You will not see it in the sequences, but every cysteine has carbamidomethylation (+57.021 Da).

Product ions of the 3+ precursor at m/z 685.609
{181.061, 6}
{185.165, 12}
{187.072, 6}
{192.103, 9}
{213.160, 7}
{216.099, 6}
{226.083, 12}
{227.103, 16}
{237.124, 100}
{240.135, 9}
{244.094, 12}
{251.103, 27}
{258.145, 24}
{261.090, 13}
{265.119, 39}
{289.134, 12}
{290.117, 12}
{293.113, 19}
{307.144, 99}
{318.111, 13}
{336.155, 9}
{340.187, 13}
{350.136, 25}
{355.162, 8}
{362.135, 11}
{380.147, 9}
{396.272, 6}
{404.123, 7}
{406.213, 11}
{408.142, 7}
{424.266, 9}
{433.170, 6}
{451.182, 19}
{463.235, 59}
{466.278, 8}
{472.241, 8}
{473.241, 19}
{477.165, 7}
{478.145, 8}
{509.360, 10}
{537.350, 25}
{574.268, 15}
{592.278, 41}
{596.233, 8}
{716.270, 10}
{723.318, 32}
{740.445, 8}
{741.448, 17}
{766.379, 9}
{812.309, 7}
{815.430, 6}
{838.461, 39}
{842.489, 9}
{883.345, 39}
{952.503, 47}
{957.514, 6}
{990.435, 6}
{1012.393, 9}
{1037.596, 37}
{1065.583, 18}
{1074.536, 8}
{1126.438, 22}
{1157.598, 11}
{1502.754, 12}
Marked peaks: internal-AD 187.072, internal-NE-CO 216.099, internal-NE-H2O 226.083, a2+ 237.124, internal-NE 244.094, internal-ME 261.090, b2+ 265.119, y2-H2O+ 289.134, y2-NH3+ 290.117, internal-YE 293.113, y2+ 307.144, internal-MEG 318.111, b3+ 336.155, internal-YAD 350.136, internal-YES-H2O 362.135, internal-YES 380.147, internal-NEC 404.123, y3+ 406.213, internal-DYE 408.142, b4-H2O+ 433.170, b4+ 451.182, y4+ 463.235, internal-CMEG 478.145, y5-H2O+ 574.268, y5+ 592.278, b5-H2O+ 596.233, y6+ 723.318, b7-H2O+ 812.309, y7+ 883.345, y8+ 1012.393, y9+ 1126.438
Ranked matches:
1. TYADYESVNECMEGVCK [99%]
PTMs: only the fixed ones | Monoisotopic mass: 2053.8067 Da | Explained intensity: 60% | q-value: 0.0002

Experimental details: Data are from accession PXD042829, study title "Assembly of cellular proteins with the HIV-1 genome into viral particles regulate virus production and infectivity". The sample material stems from Homo sapiens. Sample conditions: strain: SupT1; material: whole-cell lysate; dataset: whole-cell proteome. Proteolysis: trypsin. Note that the instrument was Q Exactive. Multiply charged fragments may be listed at their singly charged m/z, since the data were charge-deconvoluted.